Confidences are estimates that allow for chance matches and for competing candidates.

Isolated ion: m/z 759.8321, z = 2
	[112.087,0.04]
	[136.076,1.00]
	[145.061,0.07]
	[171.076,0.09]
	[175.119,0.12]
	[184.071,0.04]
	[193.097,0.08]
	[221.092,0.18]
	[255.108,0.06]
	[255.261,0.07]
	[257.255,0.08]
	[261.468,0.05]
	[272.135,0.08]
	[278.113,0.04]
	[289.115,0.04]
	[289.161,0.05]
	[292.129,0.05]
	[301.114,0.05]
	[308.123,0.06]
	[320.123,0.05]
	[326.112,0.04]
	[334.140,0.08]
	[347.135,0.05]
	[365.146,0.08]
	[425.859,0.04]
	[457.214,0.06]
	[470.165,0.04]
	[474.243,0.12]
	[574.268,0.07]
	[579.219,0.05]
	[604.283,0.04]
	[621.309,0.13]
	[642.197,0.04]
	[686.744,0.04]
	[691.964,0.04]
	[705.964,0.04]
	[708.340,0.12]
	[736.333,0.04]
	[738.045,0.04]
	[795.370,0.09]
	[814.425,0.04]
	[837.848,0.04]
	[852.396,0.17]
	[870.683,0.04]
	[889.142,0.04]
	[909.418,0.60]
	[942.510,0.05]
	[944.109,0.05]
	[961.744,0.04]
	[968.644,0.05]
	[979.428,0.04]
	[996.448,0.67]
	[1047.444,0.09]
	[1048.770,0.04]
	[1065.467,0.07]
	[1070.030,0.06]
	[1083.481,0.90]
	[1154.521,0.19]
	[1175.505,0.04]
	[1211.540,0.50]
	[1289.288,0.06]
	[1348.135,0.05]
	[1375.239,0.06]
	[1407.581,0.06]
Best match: SGYGASSGGSSFGGANR 0.99
Mods: none
Theoretical neutral mass: 1517.6495 Da
Matched intensity: 76%
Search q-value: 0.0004
Neutral mass: 1517.650 Da
Ion assignments: {"175.119": "y1 +R", "289.161": "y2 +N", "474.243": "y5 +GGA", "621.309": "y6 +F", "708.340": "y7 +S", "795.370": "y8 +S", "852.396": "y9 +G", "909.418": "y10 +G", "996.448": "y11 +S", "1083.481": "y12 +S", "1154.521": "y13 +A", "1211.540": "y14 +G", "145.061": "b2 +SG", "308.123": "b3 +Y", "365.146": "b4 +G", "272.135": "y2-17", "457.214": "y5-17", "604.283": "y6-17", "979.428": "y11-17", "1065.467": "y12-18", "347.135": "b4-18", "193.097": "int(GY-28)", "221.092": "int(GY)", "278.113": "int(GYG)", "289.115": "int(SSGG)", "292.129": "int(YGA)", "112.087": "Imm-R-17", "136.076": "Imm-Y"}

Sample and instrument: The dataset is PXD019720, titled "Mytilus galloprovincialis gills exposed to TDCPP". The material is from Mytilus galloprovincialis. Sample details: run type: fraction series; material: gills; mixed conditions: control, solvent control (acetone) and TDCPP 10 µg/L at 7 and 28 days; extract: high pH reversed-phase peptide fraction; fraction: fraction 1. Enzymatic digestion was performed using trypsin. Instrument for these spectra: LTQ Orbitrap Elite.